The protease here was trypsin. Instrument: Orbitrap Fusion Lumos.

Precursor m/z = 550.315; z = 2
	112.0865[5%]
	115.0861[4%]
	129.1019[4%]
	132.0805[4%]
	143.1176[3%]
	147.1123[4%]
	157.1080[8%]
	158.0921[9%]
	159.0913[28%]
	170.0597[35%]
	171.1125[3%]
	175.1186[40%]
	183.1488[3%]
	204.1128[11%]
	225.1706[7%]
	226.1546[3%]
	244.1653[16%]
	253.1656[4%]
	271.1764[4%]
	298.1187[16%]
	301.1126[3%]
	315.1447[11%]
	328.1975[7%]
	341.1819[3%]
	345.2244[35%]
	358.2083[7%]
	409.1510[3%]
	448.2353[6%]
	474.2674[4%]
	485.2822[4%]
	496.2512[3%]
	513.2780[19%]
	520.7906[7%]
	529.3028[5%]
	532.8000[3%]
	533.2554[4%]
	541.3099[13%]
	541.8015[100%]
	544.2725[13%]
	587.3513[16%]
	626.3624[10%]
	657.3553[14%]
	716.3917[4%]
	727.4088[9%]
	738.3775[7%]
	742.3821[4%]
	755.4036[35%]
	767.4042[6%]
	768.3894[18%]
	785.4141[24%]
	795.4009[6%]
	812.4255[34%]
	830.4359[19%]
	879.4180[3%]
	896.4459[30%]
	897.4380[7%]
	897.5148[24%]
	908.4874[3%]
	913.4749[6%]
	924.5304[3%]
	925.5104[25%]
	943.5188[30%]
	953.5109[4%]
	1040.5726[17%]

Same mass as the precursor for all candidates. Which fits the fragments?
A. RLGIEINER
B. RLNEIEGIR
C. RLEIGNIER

B - RLNEIEGIR. b and y ions with a match: 4 for A, 12 for B and 4 for C.

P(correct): 99%
Explained peaks: 112.0865 = immonium R-NH3, 143.1176 = int. GI-CO, 157.1080 = y1-H2O, 158.0921 = y1-NH3, 171.1125 = int. GI, 175.1186 = y1, 253.1656 = b2-NH3, 271.1764 = y2-NH3, 328.1975 = y3-NH3, 345.2244 = y3, 474.2674 = y4, 485.2822 = a4, 496.2512 = b4-NH3, 513.2780 = b4, 541.3099 = precursor-H2O++, 541.8015 = precursor-NH3++, 587.3513 = y5, 626.3624 = b5, 716.3917 = y6, 727.4088 = a6, 738.3775 = b6-NH3, 755.4036 = b6, 795.4009 = b7-NH3, 812.4255 = b7, 830.4359 = y7, 897.5148 = a8, 908.4874 = b8-NH3, 925.5104 = b8, 943.5188 = y8
Looks chimeric with: WQQLGENPK (2+, m/z 550.28): 147.1123 = y1, 244.1653 = y2, 315.1447 = b2, 358.2083 = y3, 544.2725 = y5, 657.3553 = y6, 785.4141 = y7, 913.4749 = y8